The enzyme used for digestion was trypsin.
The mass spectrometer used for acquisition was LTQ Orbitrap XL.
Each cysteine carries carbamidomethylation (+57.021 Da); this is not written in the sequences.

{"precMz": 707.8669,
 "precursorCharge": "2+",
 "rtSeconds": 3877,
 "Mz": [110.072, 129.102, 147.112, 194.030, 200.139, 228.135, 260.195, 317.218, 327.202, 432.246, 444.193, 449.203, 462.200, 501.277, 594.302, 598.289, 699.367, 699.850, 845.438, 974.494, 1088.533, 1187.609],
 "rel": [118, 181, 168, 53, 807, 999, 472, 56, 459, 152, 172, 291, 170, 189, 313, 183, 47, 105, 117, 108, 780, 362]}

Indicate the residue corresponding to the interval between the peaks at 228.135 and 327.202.
Gap: 99.067 | Match: valine (V) | Residue mass: 99.068

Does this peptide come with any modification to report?
None to report.

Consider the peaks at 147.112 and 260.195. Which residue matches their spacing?
The interval measures 113.083 and matches leucine or isoleucine (L/I), residue mass 113.084.

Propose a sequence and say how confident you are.
1) NLVNEEGNERLK (prob. 99%)

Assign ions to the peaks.
129.102 y1-H2O, 147.112 y1, 200.139 a2, 228.135 b2, 260.195 y2, 327.202 b3, 594.302 y10²⁺, 699.367 precursor-NH3²⁺, 845.438 y7, 974.494 y8, 1088.533 y9, 1187.609 y10

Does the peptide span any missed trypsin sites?
Yes: after R10 (1 in all).

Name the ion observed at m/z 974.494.
m/z 974.494 is assigned as y8, that is, the last 8 residues (EEGNERLK), charge 1+.

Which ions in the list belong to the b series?
b2 and b3.